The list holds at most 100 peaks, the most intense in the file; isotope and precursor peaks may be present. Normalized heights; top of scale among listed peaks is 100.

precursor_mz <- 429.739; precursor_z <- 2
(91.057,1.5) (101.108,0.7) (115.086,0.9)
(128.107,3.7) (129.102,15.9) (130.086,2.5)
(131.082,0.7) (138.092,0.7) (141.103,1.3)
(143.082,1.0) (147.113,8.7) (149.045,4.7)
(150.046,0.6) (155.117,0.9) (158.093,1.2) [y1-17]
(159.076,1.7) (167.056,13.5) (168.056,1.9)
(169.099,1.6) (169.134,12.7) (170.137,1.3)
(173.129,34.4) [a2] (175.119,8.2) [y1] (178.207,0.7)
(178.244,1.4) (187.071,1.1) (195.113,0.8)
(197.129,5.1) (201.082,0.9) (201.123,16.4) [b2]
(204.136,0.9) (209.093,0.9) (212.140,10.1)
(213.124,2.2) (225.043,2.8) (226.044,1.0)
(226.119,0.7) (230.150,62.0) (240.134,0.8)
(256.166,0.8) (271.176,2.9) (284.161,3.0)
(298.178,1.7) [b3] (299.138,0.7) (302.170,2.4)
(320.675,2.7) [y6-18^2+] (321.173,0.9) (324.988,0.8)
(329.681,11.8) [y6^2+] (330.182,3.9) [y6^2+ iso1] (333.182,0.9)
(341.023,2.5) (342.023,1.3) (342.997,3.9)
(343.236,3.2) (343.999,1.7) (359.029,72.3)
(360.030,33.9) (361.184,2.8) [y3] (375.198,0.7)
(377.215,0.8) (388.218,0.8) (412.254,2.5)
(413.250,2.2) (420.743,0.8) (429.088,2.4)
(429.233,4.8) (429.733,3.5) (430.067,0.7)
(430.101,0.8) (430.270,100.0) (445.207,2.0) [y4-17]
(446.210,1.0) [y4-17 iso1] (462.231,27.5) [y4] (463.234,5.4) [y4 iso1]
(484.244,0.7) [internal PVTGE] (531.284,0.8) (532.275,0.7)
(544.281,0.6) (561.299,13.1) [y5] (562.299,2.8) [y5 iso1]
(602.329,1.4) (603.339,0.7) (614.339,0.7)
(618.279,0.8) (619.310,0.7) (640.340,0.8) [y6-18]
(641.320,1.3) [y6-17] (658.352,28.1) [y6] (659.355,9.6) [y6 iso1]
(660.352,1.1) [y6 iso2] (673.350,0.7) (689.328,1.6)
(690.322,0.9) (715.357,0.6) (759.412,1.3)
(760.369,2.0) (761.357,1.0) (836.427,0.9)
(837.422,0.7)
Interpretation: VTPVTGER
Probability correct: 99%
Modified residues: none
Molecular formula: C36H63N11O13
Share of listed intensity explained: 29%
Cleavages seen: 5 of 7
From protein: Uncharacterized protein (I4F81_010131, A0ACC3CCB2)
Protein positions: 194-201
Neutral mass: 857.463 Da

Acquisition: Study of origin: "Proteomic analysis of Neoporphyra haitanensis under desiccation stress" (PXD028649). Taxonomy: Pyropia haitanensis. The sample: material: thalli; treatment: hydrated (control). Digestion was done with trypsin. Acquisition: HCD on Orbitrap Fusion Lumos.